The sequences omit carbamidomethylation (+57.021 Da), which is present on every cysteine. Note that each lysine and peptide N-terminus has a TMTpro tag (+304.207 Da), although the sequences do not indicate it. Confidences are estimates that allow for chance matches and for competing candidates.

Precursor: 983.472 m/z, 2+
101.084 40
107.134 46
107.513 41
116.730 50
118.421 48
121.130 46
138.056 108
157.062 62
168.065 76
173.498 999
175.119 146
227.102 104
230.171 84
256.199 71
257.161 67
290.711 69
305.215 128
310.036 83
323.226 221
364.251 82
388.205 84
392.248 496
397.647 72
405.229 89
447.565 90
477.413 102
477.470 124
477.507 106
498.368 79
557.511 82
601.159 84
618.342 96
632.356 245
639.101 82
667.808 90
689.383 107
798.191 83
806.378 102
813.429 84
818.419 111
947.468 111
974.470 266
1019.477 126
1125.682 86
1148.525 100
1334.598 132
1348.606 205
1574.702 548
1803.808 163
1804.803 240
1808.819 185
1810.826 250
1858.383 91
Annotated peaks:
y(1)+ 175.119
y(3)+ 405.229
y(5)+ 632.356
y(8)+ 1019.477
y(9)+ 1148.525
y(11)+ 1348.606
y(13)+ 1574.702
b(1)+ 392.248
b(3)+ 618.342
b(4)+ 689.383
b(5)+ 818.419
b(6)+ 947.468
b(9)+ 1334.598
y(2)-NH3+ 257.161
y(3)-NH3+ 388.205
a(1)+ 364.251
precursor-H2O++ 974.470
internal-PE 227.102
tag ion 305.215
Putative peptide: SPEAEEEEEQVMVR
Estimated confidence: 0.99
Also possible: none found
Formula: C75[13C]7H133N19[15N]2O32S
Intensity explained: 43%
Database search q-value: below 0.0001
Protein: Nestin (Nes, Q6P5H2)
Organism: Mus musculus

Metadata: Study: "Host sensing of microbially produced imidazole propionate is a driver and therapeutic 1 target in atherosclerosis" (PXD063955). The sample derives from Mus musculus. Enzyme: trypsin. Instrument used: Orbitrap Fusion. Fragmentation used: HCD.